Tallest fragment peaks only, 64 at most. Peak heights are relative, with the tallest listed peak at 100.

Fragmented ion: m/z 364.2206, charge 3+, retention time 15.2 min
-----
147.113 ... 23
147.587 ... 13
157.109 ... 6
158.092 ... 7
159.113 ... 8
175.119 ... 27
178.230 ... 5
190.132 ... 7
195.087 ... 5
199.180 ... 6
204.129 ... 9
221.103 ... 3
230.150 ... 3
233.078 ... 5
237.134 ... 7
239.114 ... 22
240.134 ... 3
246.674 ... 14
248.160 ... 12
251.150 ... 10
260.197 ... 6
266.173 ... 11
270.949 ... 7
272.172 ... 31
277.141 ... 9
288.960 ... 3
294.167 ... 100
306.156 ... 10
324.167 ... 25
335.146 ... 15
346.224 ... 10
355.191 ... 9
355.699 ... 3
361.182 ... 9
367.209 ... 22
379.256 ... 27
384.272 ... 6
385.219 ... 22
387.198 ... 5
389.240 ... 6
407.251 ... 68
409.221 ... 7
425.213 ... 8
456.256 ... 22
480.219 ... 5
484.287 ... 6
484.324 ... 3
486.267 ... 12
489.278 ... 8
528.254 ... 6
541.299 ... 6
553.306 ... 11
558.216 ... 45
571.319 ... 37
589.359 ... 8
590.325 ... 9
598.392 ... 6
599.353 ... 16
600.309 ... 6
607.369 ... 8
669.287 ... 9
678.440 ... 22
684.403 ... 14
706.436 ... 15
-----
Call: RHIISVHTK (uncertain) / RHILSVHTK (uncertain)
I/L variants: identical fragment masses.
Matched peaks, taking the likeliest candidate: 294.167 is b2, 407.251 is b3, 571.319 is y5, 379.256 is a3, 324.167 is internal SVH, 147.113 is y1, 678.440 is a6, 239.114 is internal HT, 367.209 is y3-H2O, 385.219 is y3, 706.436 is b6, 684.403 is y6, 147.587 is b2 2+, 248.160 is y2, 266.173 is a2, 553.306 is y5-H2O, 251.150 is internal HI, 306.156 is internal SVH-H2O, 277.141 is b2-NH3, 204.129 is b3 2+, 425.213 is internal SVHT, 607.369 is b5, 589.359 is b5-H2O, 237.134 is internal VH, 484.287 is y4, 389.240 is b3-H2O, 221.103 is internal HT-H2O, 230.150 is y2-H2O

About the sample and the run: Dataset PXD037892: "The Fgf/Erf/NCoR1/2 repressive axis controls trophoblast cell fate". The sample was prepared from Mus musculus. Recorded for this sample: strain: TSGFP trophoblast stem cell line; material: trophoblast stem cells; genotype: Tbl1x-3xFlag overexpression; treatment: PD0325901; dose: 3 µM; extract: anti-FLAG co-immunoprecipitation of nuclear extract, on-bead digest; method: Orbitrap Fusion Lumos. Proteins were subjected to digestion with trypsin. The spectra were recorded with HCD fragmentation.